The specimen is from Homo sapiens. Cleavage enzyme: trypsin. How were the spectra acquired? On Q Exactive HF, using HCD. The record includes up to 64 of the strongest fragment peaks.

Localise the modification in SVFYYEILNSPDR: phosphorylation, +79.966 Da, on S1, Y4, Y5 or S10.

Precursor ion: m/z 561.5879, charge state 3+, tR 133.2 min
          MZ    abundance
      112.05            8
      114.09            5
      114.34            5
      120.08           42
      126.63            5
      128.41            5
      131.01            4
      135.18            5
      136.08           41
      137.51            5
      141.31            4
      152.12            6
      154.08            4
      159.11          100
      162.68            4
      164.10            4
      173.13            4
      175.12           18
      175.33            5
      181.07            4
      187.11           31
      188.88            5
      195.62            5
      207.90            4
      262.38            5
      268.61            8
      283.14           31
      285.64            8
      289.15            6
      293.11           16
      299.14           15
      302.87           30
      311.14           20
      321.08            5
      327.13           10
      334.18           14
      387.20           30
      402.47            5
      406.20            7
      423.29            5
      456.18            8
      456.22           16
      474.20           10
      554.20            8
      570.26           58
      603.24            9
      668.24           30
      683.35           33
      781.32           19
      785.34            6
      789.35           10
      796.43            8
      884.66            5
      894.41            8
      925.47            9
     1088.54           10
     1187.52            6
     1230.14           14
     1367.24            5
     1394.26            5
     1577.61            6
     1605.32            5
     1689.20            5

Fits S10, not Y5: y5 at 668.24, y6 at 781.32 and y7 at 894.41. S10 fits y5 at 668.24, y6 at 781.32 and y7 at 894.41; the alternative, Y4, fails to. When tested against b2 at 187.11, y5 at 668.24 and y6 at 781.32, the placement at S10 holds and the placement at S1 does not. The site is S10: SVFYYEILNS(ph)PDR.

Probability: 0.99
Peak annotations: y1 (175.12), y3 (387.20), y4 (554.20), y5 (668.24), y6 (781.32), y7 (894.41), b2 (187.11), b3 (334.18), b6 (789.35), y4-H3PO4 (456.22), y5-H3PO4 (570.26), y5-H3PO4 2+ (285.64), y6-H3PO4 (683.35), y7-H3PO4 (796.43), y8-H3PO4 (925.47), y9-H3PO4 (1088.54), a2 (159.11), internal-FY-CO (283.14), internal-YE (293.11), internal-YY-CO (299.14), internal-FY (311.14), internal-YY (327.13), internal-YEI (406.20), internal-YYE (456.18), internal-FYY (474.20), internal-FYYE (603.24), immonium F (120.08), immonium Y (136.08)